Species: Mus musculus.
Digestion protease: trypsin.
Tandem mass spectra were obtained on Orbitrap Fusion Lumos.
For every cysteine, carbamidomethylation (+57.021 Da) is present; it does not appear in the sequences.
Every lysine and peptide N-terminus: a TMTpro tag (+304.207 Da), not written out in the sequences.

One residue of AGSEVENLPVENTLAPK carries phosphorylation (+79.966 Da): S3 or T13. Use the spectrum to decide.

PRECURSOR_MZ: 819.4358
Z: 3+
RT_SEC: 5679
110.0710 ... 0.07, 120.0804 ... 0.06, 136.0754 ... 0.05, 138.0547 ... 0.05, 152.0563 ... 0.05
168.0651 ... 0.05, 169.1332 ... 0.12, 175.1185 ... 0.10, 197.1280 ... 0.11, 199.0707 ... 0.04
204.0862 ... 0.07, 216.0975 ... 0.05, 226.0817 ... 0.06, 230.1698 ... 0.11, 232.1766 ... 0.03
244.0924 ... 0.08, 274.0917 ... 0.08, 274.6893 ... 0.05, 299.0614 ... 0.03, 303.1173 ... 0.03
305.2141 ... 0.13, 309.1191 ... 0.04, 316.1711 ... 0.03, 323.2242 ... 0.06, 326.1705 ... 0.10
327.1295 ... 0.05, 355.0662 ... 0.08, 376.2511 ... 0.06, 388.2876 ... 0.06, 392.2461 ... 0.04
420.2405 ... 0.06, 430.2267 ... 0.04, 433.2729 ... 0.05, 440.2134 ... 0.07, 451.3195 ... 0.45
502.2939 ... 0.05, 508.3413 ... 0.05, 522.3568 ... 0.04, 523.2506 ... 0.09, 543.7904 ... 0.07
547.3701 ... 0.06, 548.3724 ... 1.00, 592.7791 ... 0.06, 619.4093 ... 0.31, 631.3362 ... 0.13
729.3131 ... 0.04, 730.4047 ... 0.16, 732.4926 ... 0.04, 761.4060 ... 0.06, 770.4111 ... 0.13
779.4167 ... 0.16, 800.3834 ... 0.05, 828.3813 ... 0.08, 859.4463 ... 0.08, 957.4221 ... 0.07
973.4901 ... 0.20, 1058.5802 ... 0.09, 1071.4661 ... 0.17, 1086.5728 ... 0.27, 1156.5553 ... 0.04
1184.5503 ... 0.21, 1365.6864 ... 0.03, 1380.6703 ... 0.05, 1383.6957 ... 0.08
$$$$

AGS[+79.9663]EVENLPVENTLAPK, modified at S3. Modification at S3 explains b(5) at 828.3813, b(7) at 1071.4661 and b(8) at 1184.5503; modification at T13 does not.

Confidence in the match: 99%
Peak labels: 169.1332 [int. PV-CO] | 197.1280 [int. PV] | 216.0975 [int. NT] | 226.0817 [int. EN-H2O] | 244.0924 [int. EN] | 274.6893 [y(2) 2+] | 305.2141 [cleaved tag] | 326.1705 [int. PVE] | 376.2511 [b(1)] | 433.2729 [b(2)] | 440.2134 [int. PVEN] | 451.3195 [y(1)] | 502.2939 [b(3)-H3PO4] | 548.3724 [y(2)] | 619.4093 [y(3)] | 631.3362 [b(4)-H3PO4] | 729.3131 [b(4)] | 730.4047 [b(5)-H3PO4] | 732.4926 [y(4)] | 800.3834 [a(5)] | 828.3813 [b(5)] | 859.4463 [b(6)-H3PO4] | 957.4221 [b(6)] | 973.4901 [b(7)-H3PO4] | 1071.4661 [b(7)] | 1086.5728 [b(8)-H3PO4] | 1156.5553 [a(8)] | 1184.5503 [b(8)] | 1380.6703 [b(10)]